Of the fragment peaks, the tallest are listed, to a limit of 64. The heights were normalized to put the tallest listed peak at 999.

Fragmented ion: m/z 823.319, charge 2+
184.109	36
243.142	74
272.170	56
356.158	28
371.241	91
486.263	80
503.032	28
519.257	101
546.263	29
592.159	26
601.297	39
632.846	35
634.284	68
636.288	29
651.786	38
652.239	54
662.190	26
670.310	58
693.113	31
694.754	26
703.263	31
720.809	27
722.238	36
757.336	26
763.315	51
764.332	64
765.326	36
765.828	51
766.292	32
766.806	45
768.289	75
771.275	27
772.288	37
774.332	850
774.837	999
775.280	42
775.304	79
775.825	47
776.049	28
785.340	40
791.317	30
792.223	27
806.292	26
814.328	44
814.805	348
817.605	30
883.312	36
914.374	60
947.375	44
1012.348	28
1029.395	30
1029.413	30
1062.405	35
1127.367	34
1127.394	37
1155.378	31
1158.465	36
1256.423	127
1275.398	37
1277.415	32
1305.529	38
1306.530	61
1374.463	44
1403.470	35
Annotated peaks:
- y2 +PR, 272.170
- y3 +V, 371.241
- y4 +D, 486.263
- y5 +D, 601.297
- y6 +S[+79.9663], 768.289
- y7 +D, 883.312
- y8 +E, 1012.348
- y9 +D, 1127.394
- y10 +E, 1256.423
- y11 +F, 1403.470
- y12 2+ +K, 766.292
- b2 +NK, 243.142
- b4 +FE, 519.257
- b5 +D, 634.284
- b6 +E, 763.315
- b10, 1275.398
- b11 +V, 1374.463
- y6-H3PO4, 670.310
- y7-H3PO4, 785.340
- y8-H3PO4, 914.374
- y9-H3PO4, 1029.413
- y10-H3PO4, 1158.465
- y11-H3PO4, 1305.529
- b8-H3PO4, 947.375
- b9-H3PO4, 1062.405
- precursor-H3PO4 2+, 774.332
- precursor-H2O 2+, 814.328
- precursor-NH3 2+, 814.805
- precursor-H3PO4 2+ 13C, 774.837
- y11-H3PO4 13C, 1306.530
ID: NKFEDEDS[+79.9663]DDVPR, 99%
Modifications: phosphorylation on S8
Elemental formula: C64H97N18O31P
Calculated monoisotopic mass: 1644.6305 Da
Explained intensity: 75%
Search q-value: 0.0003
Observed mass: 1644.623 Da
Specificity: one end was not made by the enzyme

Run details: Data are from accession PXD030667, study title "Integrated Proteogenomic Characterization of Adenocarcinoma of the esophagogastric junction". Material from Homo sapiens was analysed. Proteolysis was carried out with trypsin. Instrument: autoflex.